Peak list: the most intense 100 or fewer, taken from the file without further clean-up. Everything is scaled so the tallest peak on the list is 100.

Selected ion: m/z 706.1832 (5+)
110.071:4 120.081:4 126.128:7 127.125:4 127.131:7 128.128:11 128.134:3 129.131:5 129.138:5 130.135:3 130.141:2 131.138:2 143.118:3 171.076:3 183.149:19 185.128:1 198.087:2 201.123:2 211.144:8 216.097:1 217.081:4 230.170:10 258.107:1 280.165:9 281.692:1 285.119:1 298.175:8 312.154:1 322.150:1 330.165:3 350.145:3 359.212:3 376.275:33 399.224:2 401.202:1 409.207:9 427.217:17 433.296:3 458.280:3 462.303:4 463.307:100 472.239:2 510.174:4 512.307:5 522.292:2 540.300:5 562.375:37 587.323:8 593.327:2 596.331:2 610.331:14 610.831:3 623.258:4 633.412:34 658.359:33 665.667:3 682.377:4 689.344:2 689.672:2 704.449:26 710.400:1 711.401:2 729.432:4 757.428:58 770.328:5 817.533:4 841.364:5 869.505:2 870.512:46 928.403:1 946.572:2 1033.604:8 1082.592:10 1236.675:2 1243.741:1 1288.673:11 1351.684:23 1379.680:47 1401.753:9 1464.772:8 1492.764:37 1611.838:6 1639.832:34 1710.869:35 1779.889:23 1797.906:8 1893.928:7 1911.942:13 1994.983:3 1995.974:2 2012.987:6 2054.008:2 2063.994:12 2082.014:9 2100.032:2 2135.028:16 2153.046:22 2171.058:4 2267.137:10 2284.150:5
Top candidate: [TMT6plex]-EVEAVIPDHC[Carbamidomethyl]IFASNTSALPISEIAAVSK[TMT6plex]
Posterior probability: 0.99
Next best: none close
Modified residues: a TMT 6/10/11-plex tag on the N-terminus, carbamidomethylation on C10 and a TMT 6/10/11-plex tag on K29
Chemical formula: C151[13C]8H258N36[15N]2O49S
Monoisotopic mass: 3525.8795 Da
Precursor error: +0.0 ppm
Intensity explained: 88%
Cleavages seen: 26 of 28
From protein: Trifunctional enzyme subunit alpha, mitochondrial (HADHA, P40939)
Precursor neutral mass: 3525.880 Da
Order not shown by the fragments: P7-D8, P20-I21
Assignments: immonium H at 110.071 | immonium F at 120.081 | reporter ion at 126.128 | reporter ion at 127.125 | reporter ion at 127.131 | reporter ion at 128.128 | reporter ion at 128.134 | reporter ion at 129.131 | reporter ion at 129.138 | reporter ion at 130.135 | reporter ion at 130.141 | reporter ion at 131.138 | internal IP-CO at 183.149 | internal AL at 185.128 | internal NT-H2O at 198.087 | internal IS at 201.123 | internal IP at 211.144 | internal NT at 216.097 | internal SE at 217.081 | tag ion at 230.170 | internal PIS-H2O at 280.165 | y_3++ at 281.692 | internal PIS at 298.175 | internal ISE-H2O at 312.154 | internal ISE at 330.165 | internal PDH at 350.145 | b_1 at 359.212 | y_1 at 376.275 | internal VEAV at 399.224 | internal SEIA at 401.202 | internal PISE at 427.217 | b_2 at 458.280 | y_2 at 463.307 | internal PDHC[Carbamidomethyl] at 510.174 | internal PISEI at 540.300 | y_3 at 562.375 | b_3 at 587.323 | b_9++ at 610.331 | b_9++ isotope at 610.831 | internal PDHC[Carbamidomethyl]I at 623.258 | y_4 at 633.412 | b_4 at 658.359 | y_5 at 704.449 | a_5 at 729.432 | b_5 at 757.428 | internal PDHC[Carbamidomethyl]IF at 770.328 | y_6 at 817.533 | b_6 at 870.512 | y_7 at 946.572 | y_8 at 1033.604 | b_8 at 1082.592 | y_10 at 1243.741 | a_10 at 1351.684 | b_10 at 1379.680 | a_11 at 1464.772 | b_11 at 1492.764 | a_12 at 1611.838 | b_12 at 1639.832 | b_13 at 1710.869 | b_14-H2O at 1779.889 | b_14 at 1797.906 | b_15-H2O at 1893.928 | b_15 at 1911.942 | b_16-H2O at 1994.983 | b_16-H2O isotope at 1995.974 | b_16 at 2012.987 | b_17-H2O at 2082.014 | b_17 at 2100.032 | b_18-H2O at 2153.046 | b_18 at 2171.058 | b_19 at 2284.150

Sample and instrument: This sample is of Homo sapiens origin. Sample conditions: strain: hiPSC-derived retinal pigment epithelium (from IMR-90 fibroblast iPSCs); material: cells. Protease for the digest: trypsin. Mass spectrometer used: Q Exactive. Where isotope peaks gave a fragment's charge, it was converted to its singly charged m/z.